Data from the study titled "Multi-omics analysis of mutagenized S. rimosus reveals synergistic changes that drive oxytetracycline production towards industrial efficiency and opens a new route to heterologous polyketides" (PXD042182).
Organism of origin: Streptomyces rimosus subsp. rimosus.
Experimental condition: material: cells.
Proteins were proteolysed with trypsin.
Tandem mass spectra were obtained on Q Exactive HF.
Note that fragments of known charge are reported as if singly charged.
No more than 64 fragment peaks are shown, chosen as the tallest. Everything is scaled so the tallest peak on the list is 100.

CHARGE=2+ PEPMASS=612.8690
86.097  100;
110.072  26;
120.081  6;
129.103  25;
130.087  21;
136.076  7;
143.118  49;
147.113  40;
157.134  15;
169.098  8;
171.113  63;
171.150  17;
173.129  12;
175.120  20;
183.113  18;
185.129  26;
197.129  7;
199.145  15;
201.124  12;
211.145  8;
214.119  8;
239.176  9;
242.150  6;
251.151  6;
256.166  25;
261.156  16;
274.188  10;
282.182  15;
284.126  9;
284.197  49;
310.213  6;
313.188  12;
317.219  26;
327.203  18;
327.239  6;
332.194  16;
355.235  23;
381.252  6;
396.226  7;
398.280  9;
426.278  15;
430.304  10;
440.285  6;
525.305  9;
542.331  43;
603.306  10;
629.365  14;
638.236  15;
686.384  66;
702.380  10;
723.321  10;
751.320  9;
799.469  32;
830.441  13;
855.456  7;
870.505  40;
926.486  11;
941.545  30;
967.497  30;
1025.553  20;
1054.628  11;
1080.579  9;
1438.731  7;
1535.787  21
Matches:
#1 AVLAALGSPLANK, probability 99%
Monoisotopic mass: 1223.7238 Da
Mass error: -0.3 ppm
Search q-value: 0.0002
Neutral mass: 1223.723 Da
Order taken from the database: A1-V2, P9-L10
Fragment assignments: {"86.10": "L/I immonium", "129.10": "y1-H2O", "130.09": "y1-NH3", "143.12": "a2", "147.11": "y1", "157.13": "internal LA-CO", "171.11": "b2", "185.13": "internal LA", "211.15": "internal PL", "242.15": "internal ALG", "256.17": "internal LAA", "261.16": "y2", "282.18": "internal PLA", "284.20": "b3", "313.19": "internal AALG", "327.24": "a4", "332.19": "y3", "355.24": "b4", "396.23": "internal PLAN", "525.31": "y5-NH3", "542.33": "y5", "629.37": "y6", "686.38": "y7", "799.47": "y8", "870.51": "y9", "941.55": "y10", "1054.63": "y11"}